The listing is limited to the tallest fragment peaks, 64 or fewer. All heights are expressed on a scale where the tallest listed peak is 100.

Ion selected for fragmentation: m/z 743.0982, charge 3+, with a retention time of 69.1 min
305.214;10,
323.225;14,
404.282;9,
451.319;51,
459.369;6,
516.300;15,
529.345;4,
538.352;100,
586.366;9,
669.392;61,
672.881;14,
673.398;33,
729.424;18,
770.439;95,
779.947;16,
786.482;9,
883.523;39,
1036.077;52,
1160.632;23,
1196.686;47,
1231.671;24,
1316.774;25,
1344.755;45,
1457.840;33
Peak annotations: 305.214 [whole tag]; 404.282 [b1]; 451.319 [y1]; 516.300 [b6 2+]; 538.352 [y2]; 669.392 [y3]; 672.881 [b9 2+]; 729.424 [b10 2+]; 770.439 [y4]; 779.947 [b11 2+]; 883.523 [y5]; 1160.632 [b7]; 1196.686 [y8]; 1231.671 [b8]; 1344.755 [b9]; 1457.840 [b10]
Top candidate: [+304.2071]-VIRGWDEALLTMSK[+304.2071]
Posterior probability: 99%
Could also be: none close
Bonds covered: 9 of 13
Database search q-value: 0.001
Observed mass: 2226.273 Da
Order not fixed by the main ion series: I2-D6

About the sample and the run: The sample was taken from Homo sapiens. Conditions of this sample: run type: fraction series; extract: whole proteome (no phospho-enrichment); tmt channels: vehicle (DMSO) or ALK inhibitor (AL1), monoculture or coculture with fibroblasts, 4 replicates each; fraction: 01. The protein sample was treated with trypsin for digestion. The mass spectrometer was Q Exactive.